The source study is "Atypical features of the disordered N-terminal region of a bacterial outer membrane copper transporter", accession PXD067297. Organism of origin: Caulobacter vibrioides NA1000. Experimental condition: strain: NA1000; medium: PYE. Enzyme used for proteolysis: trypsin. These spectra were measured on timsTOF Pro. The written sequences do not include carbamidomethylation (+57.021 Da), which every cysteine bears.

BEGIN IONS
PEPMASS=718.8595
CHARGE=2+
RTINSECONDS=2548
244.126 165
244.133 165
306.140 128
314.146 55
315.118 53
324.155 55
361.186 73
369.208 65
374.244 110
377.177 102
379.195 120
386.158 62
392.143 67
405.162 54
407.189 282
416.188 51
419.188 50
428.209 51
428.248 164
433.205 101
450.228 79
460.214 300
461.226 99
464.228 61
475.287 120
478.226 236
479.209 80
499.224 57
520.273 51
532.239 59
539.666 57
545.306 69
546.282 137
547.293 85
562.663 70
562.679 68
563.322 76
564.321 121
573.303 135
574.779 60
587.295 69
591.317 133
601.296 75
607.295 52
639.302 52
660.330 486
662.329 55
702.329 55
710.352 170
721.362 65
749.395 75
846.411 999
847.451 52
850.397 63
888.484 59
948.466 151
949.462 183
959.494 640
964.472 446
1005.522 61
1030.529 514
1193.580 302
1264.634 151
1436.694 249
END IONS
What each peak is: 433.205 is y3 +EER | 546.282 is y4 +L | 660.330 is y5 +N | 846.411 is y6 +W | 959.494 is y7 +L | 1030.529 is y8 +A | 1193.580 is y9 +Y | 1264.634 is y10 +A | 244.126 is b3 +TAA | 407.189 is b4 +Y | 478.226 is b5 +A | 591.317 is b6 +L | 460.214 is b5-H2O | 573.303 is b6-H2O | 379.195 is a4 | 563.322 is a6 | 710.352 is parent-NH3 2+
Peptide call: TAAYALWNLEER - firm, 99%
Explained intensity: 54%
Bonds covered: 8 of 11
Protein: Large ribosomal subunit assembly factor BipA (bipA, A0A0H3C6J8)
Location: 502-513
Protein's organism: Caulobacter vibrioides
Stretches of unproven order: T1-A2, E10-R12